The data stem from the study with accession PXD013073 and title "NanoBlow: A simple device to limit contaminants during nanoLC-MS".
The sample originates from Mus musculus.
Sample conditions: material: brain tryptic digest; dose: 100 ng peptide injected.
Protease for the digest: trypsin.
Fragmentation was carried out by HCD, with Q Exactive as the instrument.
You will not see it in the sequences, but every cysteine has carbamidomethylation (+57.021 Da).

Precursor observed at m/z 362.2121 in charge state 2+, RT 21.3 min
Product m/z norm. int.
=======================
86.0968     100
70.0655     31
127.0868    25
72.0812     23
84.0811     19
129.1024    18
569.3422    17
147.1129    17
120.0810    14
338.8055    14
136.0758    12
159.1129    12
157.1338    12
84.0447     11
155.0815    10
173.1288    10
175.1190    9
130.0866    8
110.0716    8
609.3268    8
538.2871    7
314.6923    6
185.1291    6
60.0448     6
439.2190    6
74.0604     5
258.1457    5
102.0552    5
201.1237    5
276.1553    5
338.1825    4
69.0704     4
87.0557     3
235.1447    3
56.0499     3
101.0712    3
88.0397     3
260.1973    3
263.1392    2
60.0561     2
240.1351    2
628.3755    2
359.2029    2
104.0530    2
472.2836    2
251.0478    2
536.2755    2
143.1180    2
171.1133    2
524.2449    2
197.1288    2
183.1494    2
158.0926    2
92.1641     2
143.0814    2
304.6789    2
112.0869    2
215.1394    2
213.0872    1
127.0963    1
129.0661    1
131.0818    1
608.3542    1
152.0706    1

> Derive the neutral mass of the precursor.
Take the m/z, subtract 1.00728, multiply what remains by 2, and you get 722.410 Da.

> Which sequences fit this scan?
GPPLSPR - 0.90

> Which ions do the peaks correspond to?
y(1)+ = 175.1190; y(3)+ = 359.2029; y(4)+ = 472.2836; y(5)+ = 569.3422; b(2)+ = 155.0815; y(1)-NH3+ = 158.0926; a(2)+ = 127.0868; imm(S) = 60.0448; imm(P) = 70.0655; imm(L/I) = 86.0968; imm(R-NH3) = 112.0869